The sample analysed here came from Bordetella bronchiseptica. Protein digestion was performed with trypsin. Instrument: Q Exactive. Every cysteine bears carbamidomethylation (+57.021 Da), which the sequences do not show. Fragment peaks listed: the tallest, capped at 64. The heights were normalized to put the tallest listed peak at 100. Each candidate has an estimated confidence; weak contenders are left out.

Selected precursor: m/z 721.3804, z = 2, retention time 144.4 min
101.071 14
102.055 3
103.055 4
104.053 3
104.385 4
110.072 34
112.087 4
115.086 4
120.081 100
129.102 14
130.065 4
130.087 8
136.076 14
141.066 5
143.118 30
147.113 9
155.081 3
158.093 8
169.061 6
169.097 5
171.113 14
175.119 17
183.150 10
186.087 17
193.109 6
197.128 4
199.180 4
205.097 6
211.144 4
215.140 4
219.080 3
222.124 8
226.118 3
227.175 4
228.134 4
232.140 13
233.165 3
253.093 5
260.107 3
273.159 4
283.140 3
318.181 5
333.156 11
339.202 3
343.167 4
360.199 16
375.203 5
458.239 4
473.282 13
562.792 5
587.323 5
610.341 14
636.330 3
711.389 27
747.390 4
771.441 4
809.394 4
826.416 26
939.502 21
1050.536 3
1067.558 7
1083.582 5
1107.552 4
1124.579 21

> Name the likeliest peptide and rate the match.
GLFGQLDTHLQGR (very high)

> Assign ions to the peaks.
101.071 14 immonium Q
102.055 3 ?
103.055 4 ?
104.053 3 ?
104.385 4 ?
110.072 34 immonium H
112.087 4 immonium R-NH3
115.086 4 ?
120.081 100 immonium F
129.102 14 ?
130.065 4 ?
130.087 8 ?
136.076 14 ?
141.066 5 ?
143.118 30 a2
147.113 9 ?
155.081 3 ?
158.093 8 y1-NH3
169.061 6 ?
169.097 5 ?
171.113 14 b2
175.119 17 y1
183.150 10 ?
186.087 17 int(GQ)
193.109 6 ?
197.128 4 ?
199.180 4 ?
205.097 6 int(FG)
211.144 4 ?
215.140 4 ?
219.080 3 ?
222.124 8 ?
226.118 3 ?
227.175 4 ?
228.134 4 ?
232.140 13 y2
233.165 3 ?
253.093 5 ?
260.107 3 ?
273.159 4 ?
283.140 3 ?
318.181 5 b3
333.156 11 int(FGQ)
339.202 3 ?
343.167 4 ?
360.199 16 y3
375.203 5 b4
458.239 4 ?
473.282 13 y4
562.792 5 y10++
587.323 5 ?
610.341 14 y5
636.330 3 y11++
711.389 27 y6
747.390 4 ?
771.441 4 ?
809.394 4 y7-NH3
826.416 26 y7
939.502 21 y8
1050.536 3 y9-NH3
1067.558 7 y9
1083.582 5 ?
1107.552 4 y10-NH3
1124.579 21 y10